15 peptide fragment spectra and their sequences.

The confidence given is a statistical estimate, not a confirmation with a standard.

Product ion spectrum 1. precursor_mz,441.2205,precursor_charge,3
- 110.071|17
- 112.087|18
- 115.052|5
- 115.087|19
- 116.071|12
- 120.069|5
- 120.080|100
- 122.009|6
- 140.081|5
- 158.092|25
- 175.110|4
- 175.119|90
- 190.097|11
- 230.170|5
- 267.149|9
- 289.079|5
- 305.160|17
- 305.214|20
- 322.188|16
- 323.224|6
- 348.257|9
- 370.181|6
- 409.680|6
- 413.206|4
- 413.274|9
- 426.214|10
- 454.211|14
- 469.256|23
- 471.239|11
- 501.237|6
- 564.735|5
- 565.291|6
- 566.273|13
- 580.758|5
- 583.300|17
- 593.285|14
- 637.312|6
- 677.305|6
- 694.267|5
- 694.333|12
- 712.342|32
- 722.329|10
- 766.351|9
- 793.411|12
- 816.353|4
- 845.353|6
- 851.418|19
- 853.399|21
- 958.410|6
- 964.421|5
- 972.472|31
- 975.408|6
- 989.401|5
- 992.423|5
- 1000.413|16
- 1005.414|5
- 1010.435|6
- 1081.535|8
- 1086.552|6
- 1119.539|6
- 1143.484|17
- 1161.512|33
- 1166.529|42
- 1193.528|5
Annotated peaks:
- imm. R-NH3, 112.087
- imm. F, 120.080
- y1-NH3, 158.092
- y1, 175.119
- y2-NH3, 305.160
- tag ion, 305.214
- y2, 322.188
- b3(2+), 370.181
- a1, 426.214
- b1, 454.211
- y3, 469.256
- y4-H2O, 565.291
- y4-NH3, 566.273
- y4, 583.300
- b2-NH3, 593.285
- y5-H2O, 694.333
- y5, 712.342
- b3-NH3, 722.329
- y6-NH3, 851.418
- b4, 853.399
Matches:
  [+304.2071]-C[+45.9877]RENFFR 90%

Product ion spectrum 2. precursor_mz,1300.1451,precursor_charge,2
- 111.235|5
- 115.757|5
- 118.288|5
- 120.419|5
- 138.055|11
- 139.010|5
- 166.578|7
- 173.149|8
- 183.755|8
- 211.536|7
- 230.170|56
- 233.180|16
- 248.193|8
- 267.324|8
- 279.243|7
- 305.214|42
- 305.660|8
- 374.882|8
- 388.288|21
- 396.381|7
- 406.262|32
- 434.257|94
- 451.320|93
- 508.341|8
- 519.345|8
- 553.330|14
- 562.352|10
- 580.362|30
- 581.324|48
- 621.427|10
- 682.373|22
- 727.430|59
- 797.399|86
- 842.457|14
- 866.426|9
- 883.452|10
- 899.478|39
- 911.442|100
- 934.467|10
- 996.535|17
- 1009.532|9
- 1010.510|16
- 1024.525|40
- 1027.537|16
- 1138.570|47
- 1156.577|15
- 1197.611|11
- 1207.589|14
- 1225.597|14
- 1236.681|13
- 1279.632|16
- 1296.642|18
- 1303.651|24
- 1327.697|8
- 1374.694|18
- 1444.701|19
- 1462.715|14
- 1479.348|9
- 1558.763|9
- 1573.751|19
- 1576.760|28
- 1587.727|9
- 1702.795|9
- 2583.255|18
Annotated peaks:
- tag ion, 305.214
- a1, 406.262
- b1, 434.257
- y1, 451.320
- a2, 553.330
- y2-H2O, 562.352
- y2, 580.362
- b2, 581.324
- b3, 682.373
- y3, 727.430
- b4, 797.399
- y4, 842.457
- a5, 883.452
- y5, 899.478
- b5, 911.442
- a6, 996.535
- y6-H2O, 1009.532
- y6-NH3, 1010.510
- b6, 1024.525
- y6, 1027.537
- b7, 1138.570
- y7, 1156.577
- a8, 1197.611
- b8-H2O, 1207.589
- b8, 1225.597
- b9, 1296.642
- y8, 1303.651
- y9, 1374.694
- y10-NH3, 1444.701
Matches:
  [TMTpro]-EFTDNINSAFEQGDFEK[TMTpro] 99%

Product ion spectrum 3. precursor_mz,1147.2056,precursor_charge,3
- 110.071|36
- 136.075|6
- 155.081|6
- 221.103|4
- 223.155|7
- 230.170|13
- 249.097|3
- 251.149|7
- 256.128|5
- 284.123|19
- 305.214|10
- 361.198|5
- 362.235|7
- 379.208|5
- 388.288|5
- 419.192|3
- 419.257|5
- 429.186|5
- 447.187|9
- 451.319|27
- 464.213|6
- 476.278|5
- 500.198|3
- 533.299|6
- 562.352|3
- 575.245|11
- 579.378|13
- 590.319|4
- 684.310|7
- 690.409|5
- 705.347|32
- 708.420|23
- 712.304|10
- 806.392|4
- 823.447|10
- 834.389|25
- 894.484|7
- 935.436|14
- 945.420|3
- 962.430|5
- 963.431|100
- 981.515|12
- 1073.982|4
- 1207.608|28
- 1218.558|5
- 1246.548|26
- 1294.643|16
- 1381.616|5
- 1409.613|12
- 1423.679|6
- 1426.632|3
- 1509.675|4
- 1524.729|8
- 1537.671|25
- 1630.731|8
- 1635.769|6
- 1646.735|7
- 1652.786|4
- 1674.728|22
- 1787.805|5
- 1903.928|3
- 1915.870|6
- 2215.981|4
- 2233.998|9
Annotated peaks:
- imm. H, 110.071
- imm. Y, 136.075
- int PG, 155.081
- int HI-CO, 223.155
- int HI, 251.149
- int EPG, 284.123
- tag ion, 305.214
- b1, 362.235
- int QHI, 379.208
- b2, 419.257
- int YQH, 429.186
- int PGEY, 447.187
- y1, 451.319
- b3, 476.278
- int PESAD, 500.198
- b4, 533.299
- y2-NH3, 562.352
- int PGEYQ, 575.245
- y2, 579.378
- b5, 590.319
- y3-H2O, 690.409
- b6, 705.347
- y3, 708.420
- int PGEYQH, 712.304
- a7, 806.392
- y4, 823.447
- b7, 834.389
- y5, 894.484
- a8, 935.436
- b8-H2O, 945.420
- b8, 963.431
- y6, 981.515
- y8, 1207.608
- a11, 1218.558
- b11, 1246.548
- y9, 1294.643
- a12, 1381.616
- b12, 1409.613
- y10, 1423.679
- a13, 1509.675
- y11, 1524.729
- b13, 1537.671
- y12-NH3, 1635.769
- a14, 1646.735
- y12, 1652.786
- b14, 1674.728
- b15, 1787.805
- b16, 1915.870
- b19-NH3, 2215.981
Matches:
  [TMTpro]-GGGGGDEEPGEYQHIQTESPESADEQK[TMTpro] 99%

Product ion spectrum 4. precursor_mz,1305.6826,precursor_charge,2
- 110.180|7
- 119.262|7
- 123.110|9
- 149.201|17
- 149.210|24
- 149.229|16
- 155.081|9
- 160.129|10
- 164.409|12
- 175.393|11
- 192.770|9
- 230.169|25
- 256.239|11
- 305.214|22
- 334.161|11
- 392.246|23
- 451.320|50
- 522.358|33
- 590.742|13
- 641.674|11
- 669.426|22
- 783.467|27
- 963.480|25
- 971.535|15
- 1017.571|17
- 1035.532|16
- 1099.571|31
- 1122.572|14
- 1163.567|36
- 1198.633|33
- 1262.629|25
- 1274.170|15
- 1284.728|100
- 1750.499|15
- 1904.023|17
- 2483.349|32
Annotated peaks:
- tag ion, 305.214
- b1, 392.246
- y1, 451.320
- y2, 522.358
- y3, 669.426
- y4, 783.467
- y6, 1017.571
- b9-CH4SO, 1163.567
- y9, 1284.728
Matches:
  [TMTpro]-SM[Oxidation]M[Oxidation]NGGLAEVPGLSFNFAK[TMTpro] 90%

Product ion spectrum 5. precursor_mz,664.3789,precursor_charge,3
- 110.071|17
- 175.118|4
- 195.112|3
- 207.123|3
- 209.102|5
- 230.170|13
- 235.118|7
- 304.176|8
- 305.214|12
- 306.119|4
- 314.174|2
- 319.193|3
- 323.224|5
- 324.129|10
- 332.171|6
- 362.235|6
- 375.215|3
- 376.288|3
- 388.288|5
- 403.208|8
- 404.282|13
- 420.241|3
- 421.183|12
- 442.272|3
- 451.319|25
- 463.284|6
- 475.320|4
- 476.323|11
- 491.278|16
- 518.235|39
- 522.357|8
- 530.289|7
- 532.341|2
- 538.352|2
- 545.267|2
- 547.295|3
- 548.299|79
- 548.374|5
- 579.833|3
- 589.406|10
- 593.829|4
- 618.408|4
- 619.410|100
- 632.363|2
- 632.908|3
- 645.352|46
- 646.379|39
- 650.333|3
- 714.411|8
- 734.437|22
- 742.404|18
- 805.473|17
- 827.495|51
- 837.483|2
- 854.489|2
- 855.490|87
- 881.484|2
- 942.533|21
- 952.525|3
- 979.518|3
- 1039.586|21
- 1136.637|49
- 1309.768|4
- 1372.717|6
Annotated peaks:
- imm. H, 110.071
- int PP, 195.112
- int PH-CO, 207.123
- int HA, 209.102
- int PH, 235.118
- tag ion, 305.214
- int HAD, 324.129
- int PPH, 332.171
- b1, 362.235
- int PPHA, 403.208
- int PHAD, 421.183
- y1, 451.319
- a2, 463.284
- b2, 491.278
- int PPHAD, 518.235
- y2, 522.357
- b3-H2O, 530.289
- b3, 548.299
- b9(2+), 593.829
- y3, 619.410
- b4, 645.352
- a5, 714.411
- y4, 734.437
- b5, 742.404
- y5, 805.473
- a6, 827.495
- b6-H2O, 837.483
- b6, 855.490
- y6, 942.533
- y7, 1039.586
- y8, 1136.637
- b11, 1372.717
Matches:
  [TMTpro]-GEGPPLPPHADPAK[TMTpro] 99%

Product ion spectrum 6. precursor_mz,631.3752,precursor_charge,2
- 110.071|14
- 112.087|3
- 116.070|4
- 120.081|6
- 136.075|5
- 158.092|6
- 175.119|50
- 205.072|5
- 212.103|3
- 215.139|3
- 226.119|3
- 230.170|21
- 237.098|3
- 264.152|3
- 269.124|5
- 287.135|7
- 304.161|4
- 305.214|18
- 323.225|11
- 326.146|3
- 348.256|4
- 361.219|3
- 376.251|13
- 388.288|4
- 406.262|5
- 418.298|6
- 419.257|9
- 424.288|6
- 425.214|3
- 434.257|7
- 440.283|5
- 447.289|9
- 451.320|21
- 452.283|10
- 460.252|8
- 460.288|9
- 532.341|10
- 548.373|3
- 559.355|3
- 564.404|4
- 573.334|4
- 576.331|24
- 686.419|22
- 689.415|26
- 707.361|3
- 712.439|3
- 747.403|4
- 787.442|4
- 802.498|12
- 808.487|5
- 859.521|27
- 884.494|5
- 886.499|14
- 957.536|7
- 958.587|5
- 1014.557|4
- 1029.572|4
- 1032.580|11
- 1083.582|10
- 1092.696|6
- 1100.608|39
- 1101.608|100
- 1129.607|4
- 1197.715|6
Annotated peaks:
- imm. R-NH3, 112.087
- y1-NH3, 158.092
- y1, 175.119
- y2-NH3, 287.135
- y2, 304.161
- tag ion, 305.214
- a1, 348.256
- b1, 376.251
- b2, 447.289
- y4, 460.252
- y5, 573.334
- b3, 576.331
- y6, 686.419
- b4, 689.415
- b5, 802.498
- b6, 859.521
- y8, 886.499
- b7, 958.587
Matches:
  [TMTpro]-AAELLGVER 99%

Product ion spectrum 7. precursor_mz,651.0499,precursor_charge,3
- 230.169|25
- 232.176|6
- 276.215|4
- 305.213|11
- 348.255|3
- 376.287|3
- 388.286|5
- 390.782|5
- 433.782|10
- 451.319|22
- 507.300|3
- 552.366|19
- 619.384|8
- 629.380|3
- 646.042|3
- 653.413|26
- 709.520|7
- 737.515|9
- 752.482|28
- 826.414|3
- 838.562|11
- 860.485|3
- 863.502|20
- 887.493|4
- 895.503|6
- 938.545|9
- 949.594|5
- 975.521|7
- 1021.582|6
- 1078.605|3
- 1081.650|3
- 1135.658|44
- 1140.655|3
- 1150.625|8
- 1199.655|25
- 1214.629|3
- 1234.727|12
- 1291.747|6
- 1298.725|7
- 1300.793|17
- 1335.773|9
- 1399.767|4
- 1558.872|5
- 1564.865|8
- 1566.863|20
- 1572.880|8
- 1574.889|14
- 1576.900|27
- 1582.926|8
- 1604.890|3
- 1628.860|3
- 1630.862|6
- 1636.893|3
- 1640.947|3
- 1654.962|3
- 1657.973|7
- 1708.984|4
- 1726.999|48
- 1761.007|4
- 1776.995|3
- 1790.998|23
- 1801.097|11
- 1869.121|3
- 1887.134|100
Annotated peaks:
- tag ion, 305.213
- b2(2+), 433.782
- y1, 451.319
- b3(2+), 507.300
- y2, 552.366
- y3, 653.413
- a1, 709.520
- b1, 737.515
- y4, 752.482
- a2, 838.562
- y6, 938.545
- b3-CH4SO, 949.594
- y7-CH4SO, 1021.582
- b5-CH4SO, 1135.658
- y8-CH4SO, 1150.625
- b5, 1199.655
- y8, 1214.629
- b6-CH4SO, 1234.727
- b6, 1298.725
- b7-CH4SO, 1335.773
- b7, 1399.767
Matches:
  [TMTpro]-K[TMTpro]EM[Oxidation]ADVTTK[TMTpro] 99%

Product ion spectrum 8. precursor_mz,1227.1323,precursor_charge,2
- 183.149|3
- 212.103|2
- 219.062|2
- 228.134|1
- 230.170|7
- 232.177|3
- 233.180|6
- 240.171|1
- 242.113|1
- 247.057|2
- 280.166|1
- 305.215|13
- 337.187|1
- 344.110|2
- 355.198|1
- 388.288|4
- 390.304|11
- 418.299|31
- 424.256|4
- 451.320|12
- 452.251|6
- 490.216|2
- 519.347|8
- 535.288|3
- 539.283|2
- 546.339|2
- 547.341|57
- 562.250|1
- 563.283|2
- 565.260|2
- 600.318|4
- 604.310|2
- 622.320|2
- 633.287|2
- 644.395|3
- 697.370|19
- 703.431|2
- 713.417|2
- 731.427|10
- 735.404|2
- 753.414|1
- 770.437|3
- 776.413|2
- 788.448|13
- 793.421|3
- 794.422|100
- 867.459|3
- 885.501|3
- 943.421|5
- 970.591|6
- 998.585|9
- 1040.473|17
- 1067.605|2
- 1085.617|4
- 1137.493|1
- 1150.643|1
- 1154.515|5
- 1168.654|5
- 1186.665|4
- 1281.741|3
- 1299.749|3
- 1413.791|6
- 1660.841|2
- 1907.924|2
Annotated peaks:
- int NP, 212.103
- int PC[+45.9877]-CO, 219.062
- int IN, 228.134
- int PSG, 242.113
- int PC[+45.9877], 247.057
- tag ion, 305.215
- int PC[+45.9877]P, 344.110
- int SGPI, 355.198
- a1, 390.304
- b1, 418.299
- y1, 451.320
- int PSGPI, 452.251
- a2, 519.347
- int PSGPIS, 539.283
- b2, 547.341
- y2, 600.318
- b3, 644.395
- y3, 697.370
- a4, 703.431
- b4-H2O, 713.417
- b4, 731.427
- b5-H2O, 770.437
- y4-H2O, 776.413
- b5, 788.448
- y4, 794.422
- b6, 885.501
- y5, 943.421
- a7, 970.591
- b7, 998.585
- y6, 1040.473
- b8-H2O, 1067.605
- b8, 1085.617
- y7-NH3, 1137.493
- y7, 1154.515
- b9-H2O, 1168.654
- b9, 1186.665
- b10-H2O, 1281.741
- b10, 1299.749
- b11, 1413.791
Matches:
  [+304.2071]-LEPSGPISTINPC[+45.9877]PPC[+45.9877]K[+304.2071] 90%

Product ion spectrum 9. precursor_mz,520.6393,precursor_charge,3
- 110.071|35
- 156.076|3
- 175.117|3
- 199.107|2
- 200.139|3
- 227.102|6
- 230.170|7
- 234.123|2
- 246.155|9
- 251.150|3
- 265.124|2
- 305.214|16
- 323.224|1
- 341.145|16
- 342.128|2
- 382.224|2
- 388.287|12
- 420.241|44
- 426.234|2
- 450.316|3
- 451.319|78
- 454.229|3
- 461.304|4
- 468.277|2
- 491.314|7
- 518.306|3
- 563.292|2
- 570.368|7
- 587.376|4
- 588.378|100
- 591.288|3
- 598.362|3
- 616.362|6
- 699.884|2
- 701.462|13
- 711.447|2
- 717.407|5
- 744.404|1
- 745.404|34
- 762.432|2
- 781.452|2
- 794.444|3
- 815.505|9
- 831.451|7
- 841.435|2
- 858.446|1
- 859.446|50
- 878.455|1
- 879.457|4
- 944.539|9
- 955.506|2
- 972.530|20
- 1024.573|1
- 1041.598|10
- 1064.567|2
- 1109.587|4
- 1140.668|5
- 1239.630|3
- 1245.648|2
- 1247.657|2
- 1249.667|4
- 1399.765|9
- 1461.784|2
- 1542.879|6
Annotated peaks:
- imm. H, 110.071
- int PE-CO, 199.107
- int PE, 227.102
- int LH, 251.150
- tag ion, 305.214
- int PEN, 341.145
- b1, 420.241
- y1, 451.319
- int PENL, 454.229
- a2, 491.314
- y2-H2O, 570.368
- y2, 588.378
- int PENLH, 591.288
- b3, 616.362
- y3, 701.462
- a4, 717.407
- b4, 745.404
- y4, 815.505
- a5, 831.451
- b5-H2O, 841.435
- b5, 859.446
- y5, 944.539
- b6-NH3, 955.506
- b6, 972.530
- y6-NH3, 1024.573
- y6, 1041.598
- b7, 1109.587
- y7, 1140.668
Matches:
  [TMTpro]-DVPENLHK[TMTpro] 99%

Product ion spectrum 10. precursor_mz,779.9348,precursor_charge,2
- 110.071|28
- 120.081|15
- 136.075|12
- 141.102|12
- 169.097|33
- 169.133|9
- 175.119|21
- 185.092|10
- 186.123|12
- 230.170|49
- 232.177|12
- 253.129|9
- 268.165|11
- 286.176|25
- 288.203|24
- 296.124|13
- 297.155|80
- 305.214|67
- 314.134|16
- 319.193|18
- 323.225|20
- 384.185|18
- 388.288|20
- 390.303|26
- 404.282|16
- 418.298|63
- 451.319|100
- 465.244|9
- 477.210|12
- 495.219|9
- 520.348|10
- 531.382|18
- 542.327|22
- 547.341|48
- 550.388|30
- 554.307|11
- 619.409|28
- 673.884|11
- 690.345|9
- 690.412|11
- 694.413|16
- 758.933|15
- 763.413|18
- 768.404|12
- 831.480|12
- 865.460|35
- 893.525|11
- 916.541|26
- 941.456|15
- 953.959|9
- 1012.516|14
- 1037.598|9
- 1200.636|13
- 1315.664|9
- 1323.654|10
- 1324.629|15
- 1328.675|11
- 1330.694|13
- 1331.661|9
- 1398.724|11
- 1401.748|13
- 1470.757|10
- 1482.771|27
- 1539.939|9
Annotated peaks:
- imm. F, 120.081
- tag ion, 305.214
- a1, 390.303
- b1, 418.298
- y1, 451.319
- b2, 547.341
- y3, 619.409
- b3, 694.413
- y4, 768.404
- y5, 865.460
Matches:
  [+304.2071]-IEFPC[+45.9877]PAK[+304.2071] 90%

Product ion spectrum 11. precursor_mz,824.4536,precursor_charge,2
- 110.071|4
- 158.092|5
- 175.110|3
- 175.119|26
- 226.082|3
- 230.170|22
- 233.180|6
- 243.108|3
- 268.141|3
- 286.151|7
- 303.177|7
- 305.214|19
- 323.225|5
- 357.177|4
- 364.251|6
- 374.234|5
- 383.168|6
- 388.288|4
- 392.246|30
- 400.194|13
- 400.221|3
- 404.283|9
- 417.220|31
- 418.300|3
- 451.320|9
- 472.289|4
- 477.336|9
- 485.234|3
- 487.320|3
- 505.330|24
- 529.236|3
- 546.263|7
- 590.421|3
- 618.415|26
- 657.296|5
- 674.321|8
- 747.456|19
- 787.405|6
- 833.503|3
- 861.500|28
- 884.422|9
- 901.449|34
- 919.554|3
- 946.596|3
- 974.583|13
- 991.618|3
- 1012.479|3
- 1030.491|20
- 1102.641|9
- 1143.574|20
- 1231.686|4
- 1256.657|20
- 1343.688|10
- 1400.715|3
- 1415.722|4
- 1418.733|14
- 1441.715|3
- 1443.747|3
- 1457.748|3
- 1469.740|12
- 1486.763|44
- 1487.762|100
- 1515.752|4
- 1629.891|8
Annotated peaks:
- y1-NH3, 158.092
- y1, 175.119
- int NQ, 243.108
- y2-NH3, 286.151
- y2, 303.177
- tag ion, 305.214
- int IEN, 357.177
- a1, 364.251
- b1, 392.246
- y3-NH3, 400.194
- y3, 417.220
- a2, 477.336
- int ENLQ, 485.234
- b2-H2O, 487.320
- b2, 505.330
- y4-NH3, 529.236
- y4, 546.263
- a3, 590.421
- b3, 618.415
- y5-NH3, 657.296
- y5, 674.321
- b4, 747.456
- y6, 787.405
- a5, 833.503
- b5, 861.500
- y7-NH3, 884.422
- y7, 901.449
- b6, 974.583
- y8-H2O, 1012.479
- y8, 1030.491
- b7, 1102.641
- y9, 1143.574
- b8, 1231.686
- y10, 1256.657
Matches:
  [TMTpro]-SLIENLQENQR 99%

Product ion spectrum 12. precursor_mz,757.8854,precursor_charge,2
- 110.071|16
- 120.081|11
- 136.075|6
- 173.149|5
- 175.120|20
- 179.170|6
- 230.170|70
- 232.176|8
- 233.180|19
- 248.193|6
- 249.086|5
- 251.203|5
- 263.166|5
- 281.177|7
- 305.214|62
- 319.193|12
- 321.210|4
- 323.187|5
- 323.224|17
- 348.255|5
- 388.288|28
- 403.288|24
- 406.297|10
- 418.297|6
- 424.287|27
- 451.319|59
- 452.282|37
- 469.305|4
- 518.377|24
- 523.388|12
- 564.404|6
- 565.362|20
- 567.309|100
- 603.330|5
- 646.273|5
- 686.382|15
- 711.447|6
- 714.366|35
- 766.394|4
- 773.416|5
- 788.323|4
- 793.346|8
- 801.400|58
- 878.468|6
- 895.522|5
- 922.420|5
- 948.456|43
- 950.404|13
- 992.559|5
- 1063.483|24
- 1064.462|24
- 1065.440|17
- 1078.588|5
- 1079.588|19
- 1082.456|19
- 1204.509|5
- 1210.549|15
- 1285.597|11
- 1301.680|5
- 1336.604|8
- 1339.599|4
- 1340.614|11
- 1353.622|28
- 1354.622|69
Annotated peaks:
- imm. F, 120.081
- tag ion, 305.214
- a1, 424.287
- y1, 451.319
- b1, 452.282
- y2, 565.362
- b2, 567.309
- a3, 686.382
- y5, 948.456
- b5, 950.404
- y6, 1063.483
Matches:
  [+304.2071]-FDFSC[+45.9877]NK[+304.2071] 90%

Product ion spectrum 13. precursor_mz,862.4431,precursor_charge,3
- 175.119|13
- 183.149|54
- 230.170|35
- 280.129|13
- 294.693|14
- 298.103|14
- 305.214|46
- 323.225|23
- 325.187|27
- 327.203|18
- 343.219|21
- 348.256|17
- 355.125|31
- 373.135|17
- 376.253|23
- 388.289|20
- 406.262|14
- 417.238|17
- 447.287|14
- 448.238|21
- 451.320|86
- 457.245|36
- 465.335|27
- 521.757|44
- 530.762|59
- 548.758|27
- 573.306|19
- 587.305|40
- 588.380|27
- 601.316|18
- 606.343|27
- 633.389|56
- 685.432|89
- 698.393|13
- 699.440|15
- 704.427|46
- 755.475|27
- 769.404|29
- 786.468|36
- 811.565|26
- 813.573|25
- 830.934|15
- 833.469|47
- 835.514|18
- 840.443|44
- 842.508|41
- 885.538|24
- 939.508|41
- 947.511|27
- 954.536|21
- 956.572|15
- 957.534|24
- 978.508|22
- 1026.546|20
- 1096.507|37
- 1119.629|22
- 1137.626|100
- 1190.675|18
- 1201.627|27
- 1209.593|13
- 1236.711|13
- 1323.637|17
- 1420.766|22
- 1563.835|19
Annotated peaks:
- y2(2+), 294.693
- tag ion, 305.214
- y3(2+), 343.219
- a1, 348.256
- b1, 376.253
- b2, 447.287
- y1, 451.320
- y2, 588.380
- b4, 633.389
- y3, 685.432
- b5, 704.427
- b6, 833.469
- b7, 947.511
- y6-NH3, 954.536
- b8, 1096.507
- b9, 1209.593
- b10, 1323.637
Matches:
  [+304.2071]-AASVAENC[+45.9877]INYQQGTPHK[+304.2071] 90%

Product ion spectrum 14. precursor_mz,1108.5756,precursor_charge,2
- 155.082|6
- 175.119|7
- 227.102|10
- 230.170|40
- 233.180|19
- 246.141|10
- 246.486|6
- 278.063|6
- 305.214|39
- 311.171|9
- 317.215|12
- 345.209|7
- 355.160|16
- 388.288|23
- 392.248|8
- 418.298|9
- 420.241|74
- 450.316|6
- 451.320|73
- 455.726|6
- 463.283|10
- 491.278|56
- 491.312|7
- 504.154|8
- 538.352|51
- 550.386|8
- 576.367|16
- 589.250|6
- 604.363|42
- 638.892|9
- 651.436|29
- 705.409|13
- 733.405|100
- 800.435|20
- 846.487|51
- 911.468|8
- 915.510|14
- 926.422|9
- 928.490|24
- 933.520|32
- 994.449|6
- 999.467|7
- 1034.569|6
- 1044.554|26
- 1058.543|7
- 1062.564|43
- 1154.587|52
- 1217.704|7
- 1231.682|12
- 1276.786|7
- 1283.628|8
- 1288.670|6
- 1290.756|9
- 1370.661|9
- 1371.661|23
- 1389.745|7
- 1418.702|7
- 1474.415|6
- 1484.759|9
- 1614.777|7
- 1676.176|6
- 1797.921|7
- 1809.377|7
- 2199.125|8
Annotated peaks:
- int EP, 227.102
- int QC[+45.9877], 278.063
- tag ion, 305.214
- int PEQ, 355.160
- a1, 392.248
- b1, 420.241
- y1, 451.320
- a2, 463.283
- b2, 491.278
- int PEQC[+45.9877], 504.154
- y2, 538.352
- a3, 576.367
- b3, 604.363
- y3, 651.436
- a4, 705.409
- b4, 733.405
- y4, 800.435
- b5, 846.487
- y5-NH3, 911.468
- b6-H2O, 915.510
- y5, 928.490
- b6, 933.520
- a7, 1034.569
- b7-H2O, 1044.554
- b7, 1062.564
- y7, 1154.587
- y8, 1283.628
- b9, 1288.670
- y9, 1370.661
Matches:
  [+304.2071]-DALELSEPEQC[+45.9877]LSK[+304.2071] 90%

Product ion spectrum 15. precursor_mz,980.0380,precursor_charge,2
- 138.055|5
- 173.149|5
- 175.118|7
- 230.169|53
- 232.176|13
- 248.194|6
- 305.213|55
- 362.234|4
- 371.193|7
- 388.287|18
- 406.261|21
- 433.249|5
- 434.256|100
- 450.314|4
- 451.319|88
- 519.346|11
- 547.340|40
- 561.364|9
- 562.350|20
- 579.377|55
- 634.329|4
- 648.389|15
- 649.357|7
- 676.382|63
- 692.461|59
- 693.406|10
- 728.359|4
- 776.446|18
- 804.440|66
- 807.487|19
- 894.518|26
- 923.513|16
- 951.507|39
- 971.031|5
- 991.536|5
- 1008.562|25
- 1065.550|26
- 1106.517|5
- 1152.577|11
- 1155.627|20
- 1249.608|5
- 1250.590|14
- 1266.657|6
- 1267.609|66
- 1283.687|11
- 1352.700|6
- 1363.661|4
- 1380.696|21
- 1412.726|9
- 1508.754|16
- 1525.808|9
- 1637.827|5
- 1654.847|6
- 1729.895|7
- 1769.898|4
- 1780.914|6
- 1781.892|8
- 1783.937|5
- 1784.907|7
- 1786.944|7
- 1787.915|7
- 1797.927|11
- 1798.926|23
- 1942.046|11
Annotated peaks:
- tag ion, 305.213
- int LEQ, 371.193
- a1, 406.261
- b1, 434.256
- y1, 451.319
- a2, 519.346
- b2, 547.340
- y2-H2O, 561.364
- y2-NH3, 562.350
- y2, 579.377
- a3, 648.389
- b3, 676.382
- y3, 692.461
- a4, 776.446
- b4, 804.440
- y4, 807.487
- y5, 894.518
- a5, 923.513
- b5, 951.507
- p-H2O(2+), 971.031
- y6-NH3, 991.536
- y6, 1008.562
- b6, 1065.550
- b7, 1152.577
- y7, 1155.627
- b8-H2O, 1249.608
- b8-NH3, 1250.590
- y8-NH3, 1266.657
- b8, 1267.609
- y8, 1283.687
- a9, 1352.700
- b9-NH3, 1363.661
- b9, 1380.696
- y9, 1412.726
- b10, 1508.754
- y10, 1525.808
Matches:
  [TMTpro]-ELEQFNSDIQK[TMTpro] 99%

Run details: Source species: Mus musculus. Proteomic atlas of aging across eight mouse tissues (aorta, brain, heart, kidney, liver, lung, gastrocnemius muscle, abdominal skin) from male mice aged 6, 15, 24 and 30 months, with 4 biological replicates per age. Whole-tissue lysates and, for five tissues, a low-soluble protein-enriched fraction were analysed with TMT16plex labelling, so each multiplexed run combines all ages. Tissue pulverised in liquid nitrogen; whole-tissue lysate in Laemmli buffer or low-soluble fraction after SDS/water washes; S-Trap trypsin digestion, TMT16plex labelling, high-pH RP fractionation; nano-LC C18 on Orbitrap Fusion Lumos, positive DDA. Proteins were proteolysed with trypsin. Spectra were acquired on Orbitrap Fusion Lumos.